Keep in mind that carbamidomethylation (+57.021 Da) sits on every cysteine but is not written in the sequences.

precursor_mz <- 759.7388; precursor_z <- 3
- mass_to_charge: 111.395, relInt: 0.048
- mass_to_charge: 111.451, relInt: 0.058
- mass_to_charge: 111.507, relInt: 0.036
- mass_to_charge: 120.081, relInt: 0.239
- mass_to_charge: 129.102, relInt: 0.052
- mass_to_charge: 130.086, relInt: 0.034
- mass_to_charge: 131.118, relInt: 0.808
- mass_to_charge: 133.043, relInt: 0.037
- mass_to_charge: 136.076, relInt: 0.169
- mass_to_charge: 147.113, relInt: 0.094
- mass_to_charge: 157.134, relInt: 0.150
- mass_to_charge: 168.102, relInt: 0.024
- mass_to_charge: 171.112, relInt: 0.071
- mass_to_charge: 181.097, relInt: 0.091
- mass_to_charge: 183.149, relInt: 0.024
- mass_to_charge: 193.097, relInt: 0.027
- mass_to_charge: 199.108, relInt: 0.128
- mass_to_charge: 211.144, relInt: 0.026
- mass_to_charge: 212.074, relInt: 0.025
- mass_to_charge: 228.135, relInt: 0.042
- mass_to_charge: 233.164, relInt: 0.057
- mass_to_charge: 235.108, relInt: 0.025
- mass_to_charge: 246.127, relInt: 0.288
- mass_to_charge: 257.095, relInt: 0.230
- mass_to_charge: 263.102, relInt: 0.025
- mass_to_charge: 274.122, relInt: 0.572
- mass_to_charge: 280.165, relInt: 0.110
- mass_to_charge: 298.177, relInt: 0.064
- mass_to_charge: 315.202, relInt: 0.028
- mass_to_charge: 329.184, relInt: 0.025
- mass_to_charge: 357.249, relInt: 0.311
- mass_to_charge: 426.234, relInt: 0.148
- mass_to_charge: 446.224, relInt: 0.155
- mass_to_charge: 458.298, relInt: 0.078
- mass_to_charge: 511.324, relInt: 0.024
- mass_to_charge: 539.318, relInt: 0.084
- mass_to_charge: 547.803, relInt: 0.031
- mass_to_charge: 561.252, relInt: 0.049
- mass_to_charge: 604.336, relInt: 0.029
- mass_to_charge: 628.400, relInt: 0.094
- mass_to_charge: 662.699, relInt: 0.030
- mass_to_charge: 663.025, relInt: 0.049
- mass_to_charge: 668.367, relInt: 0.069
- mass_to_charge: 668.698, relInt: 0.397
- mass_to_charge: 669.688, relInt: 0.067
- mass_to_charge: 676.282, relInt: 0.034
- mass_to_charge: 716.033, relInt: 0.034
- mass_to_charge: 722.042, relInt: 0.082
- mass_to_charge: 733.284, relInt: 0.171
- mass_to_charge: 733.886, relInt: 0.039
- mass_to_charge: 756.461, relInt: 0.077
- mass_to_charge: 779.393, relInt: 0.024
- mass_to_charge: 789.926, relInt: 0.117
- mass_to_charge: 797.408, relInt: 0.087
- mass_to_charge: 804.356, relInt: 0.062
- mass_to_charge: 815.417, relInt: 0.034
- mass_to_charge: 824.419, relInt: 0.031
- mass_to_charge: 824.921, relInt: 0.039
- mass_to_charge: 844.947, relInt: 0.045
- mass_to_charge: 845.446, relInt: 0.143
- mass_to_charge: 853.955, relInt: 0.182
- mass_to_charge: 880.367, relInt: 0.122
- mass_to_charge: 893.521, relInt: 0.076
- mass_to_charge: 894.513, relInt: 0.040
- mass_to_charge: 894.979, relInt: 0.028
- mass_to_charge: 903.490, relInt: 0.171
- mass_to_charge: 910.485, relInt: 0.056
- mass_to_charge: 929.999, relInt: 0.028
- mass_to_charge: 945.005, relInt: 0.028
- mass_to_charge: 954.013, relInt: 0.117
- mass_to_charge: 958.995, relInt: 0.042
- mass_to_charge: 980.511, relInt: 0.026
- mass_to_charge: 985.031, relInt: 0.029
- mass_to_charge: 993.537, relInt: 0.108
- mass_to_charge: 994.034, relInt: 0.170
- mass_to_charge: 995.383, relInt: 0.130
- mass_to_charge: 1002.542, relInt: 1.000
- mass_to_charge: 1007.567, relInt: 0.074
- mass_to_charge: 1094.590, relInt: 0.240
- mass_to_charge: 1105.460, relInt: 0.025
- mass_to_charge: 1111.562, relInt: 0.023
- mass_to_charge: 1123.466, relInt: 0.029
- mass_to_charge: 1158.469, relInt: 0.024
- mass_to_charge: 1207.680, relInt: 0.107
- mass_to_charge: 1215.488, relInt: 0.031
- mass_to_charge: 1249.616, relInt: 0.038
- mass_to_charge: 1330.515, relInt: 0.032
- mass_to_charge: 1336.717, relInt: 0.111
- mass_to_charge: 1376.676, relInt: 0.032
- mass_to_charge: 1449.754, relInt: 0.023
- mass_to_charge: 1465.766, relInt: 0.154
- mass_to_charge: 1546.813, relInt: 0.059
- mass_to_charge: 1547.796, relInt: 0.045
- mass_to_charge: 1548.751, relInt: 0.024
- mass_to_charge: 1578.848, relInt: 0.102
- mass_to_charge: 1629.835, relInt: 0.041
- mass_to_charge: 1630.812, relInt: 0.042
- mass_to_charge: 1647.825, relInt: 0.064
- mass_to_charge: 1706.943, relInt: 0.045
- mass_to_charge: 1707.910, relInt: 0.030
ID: LCPTVQLEEISNHQGLTPLK (0.90)
Chemical formula: C99H165N27O32S
Monoisotopic mass: 2276.1835 Da
Precursor mass error: +4.9 ppm
Bond coverage: 17 of 19
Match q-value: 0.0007
Source protein: Transient receptor potential cation channel subfamily V member 2 (Trpv2, Q9WUD2)
Location: 281-300
Organism: Rattus norvegicus
Observed mass: 2276.195 Da
Peak labels: 147.113 y1, 357.249 y3, 458.298 y4, 628.400 y6, 756.461 y7, 893.521 y8, 1007.567 y9, 1094.590 y10, 547.803 y10^2+, 1207.680 y11, 604.336 y11^2+, 1336.717 y12, 1465.766 y13, 1578.848 y14, 789.926 y14^2+, 853.955 y15^2+, 903.490 y16^2+, 954.013 y17^2+, 1002.542 y18^2+, 668.698 y18^3+, 722.042 y19^3+, 274.122 b2, 129.102 y1-H2O, 130.086 y1-NH3, 844.947 y15-H2O^2+, 845.446 y15-NH3^2+, 894.979 y16-NH3^2+, 945.005 y17-H2O^2+, 993.537 y18-H2O^2+, 994.034 y18-NH3^2+, 246.127 a2, 171.112 internal GL, 181.097 internal PT-H2O, 183.149 internal PL-CO, 199.108 internal PT, 211.144 internal PL, 228.135 internal VQ, 280.165 internal PTV-H2O, 298.177 internal PTV, 329.184 internal TVQ, 426.234 internal PTVQ, 539.318 internal PTVQL, 133.043 imm(C(cam))

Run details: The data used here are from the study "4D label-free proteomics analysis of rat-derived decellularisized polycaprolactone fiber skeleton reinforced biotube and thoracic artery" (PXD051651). This sample is of Rattus norvegicus origin. Sample conditions: material: decellularized polycaprolactone fiber reinforced biotube. The proteins had been digested by trypsin. Acquisition details: instrument Orbitrap Fusion, fragmentation HCD.